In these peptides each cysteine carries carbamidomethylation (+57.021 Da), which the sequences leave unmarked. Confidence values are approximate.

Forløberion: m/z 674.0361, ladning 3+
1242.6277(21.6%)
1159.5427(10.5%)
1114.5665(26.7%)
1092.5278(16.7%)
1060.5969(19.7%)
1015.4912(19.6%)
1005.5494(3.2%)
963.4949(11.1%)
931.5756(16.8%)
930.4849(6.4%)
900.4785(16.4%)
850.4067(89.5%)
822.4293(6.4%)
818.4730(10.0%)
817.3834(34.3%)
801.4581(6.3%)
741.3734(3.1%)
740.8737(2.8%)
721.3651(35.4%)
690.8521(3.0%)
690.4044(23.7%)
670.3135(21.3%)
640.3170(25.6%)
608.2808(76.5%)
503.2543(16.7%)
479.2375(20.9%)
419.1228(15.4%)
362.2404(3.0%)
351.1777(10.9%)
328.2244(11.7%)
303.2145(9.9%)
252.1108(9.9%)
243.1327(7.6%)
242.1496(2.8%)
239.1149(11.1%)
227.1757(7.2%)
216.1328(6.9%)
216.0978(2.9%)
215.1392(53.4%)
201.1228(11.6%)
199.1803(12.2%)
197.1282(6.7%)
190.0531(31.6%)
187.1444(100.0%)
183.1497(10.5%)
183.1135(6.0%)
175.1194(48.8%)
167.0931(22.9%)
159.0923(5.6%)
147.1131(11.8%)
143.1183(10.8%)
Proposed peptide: TILLVTHQVDFLHNVDR - 0.99
Modified residues: none; Calculated mass: 2019.0902 Da; Error: -1.8 ppm; Cleavages seen: 10 of 16; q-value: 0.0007; Neutral mass: 2019.086 Da; Residues the ladder does not order: T1-I2, L4-V5, T6-H7, F11-L12, N14-D16
What each peak is: 175.1194 [y1], 503.2543 [y4], 640.3170 [y5], 900.4785 [y7], 1015.4912 [y8], 1114.5665 [y9], 1242.6277 [y10], 740.8737 [y12^2], 215.1392 [b2], 328.2244 [b3], 197.1282 [b2-H2O], 187.1444 [a2], 351.1777 [int(HNV)], 741.3734 [y12^2 isotope]

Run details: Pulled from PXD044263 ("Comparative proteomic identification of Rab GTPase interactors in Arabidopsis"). This one is from Arabidopsis thaliana. Conditions of this sample: strain: Col-0; material: roots; treatment: naphthyl acetic acid; dose: 5 µM; time: 3 days after treatment (17 days growth); medium: 0.3x Murashige and Skoog, 1% sucrose, liquid; extract: anti-GFP co-immunoprecipitation of crosslinked microsomes. Cleavage enzyme: trypsin. Instrument for these spectra: Q Exactive.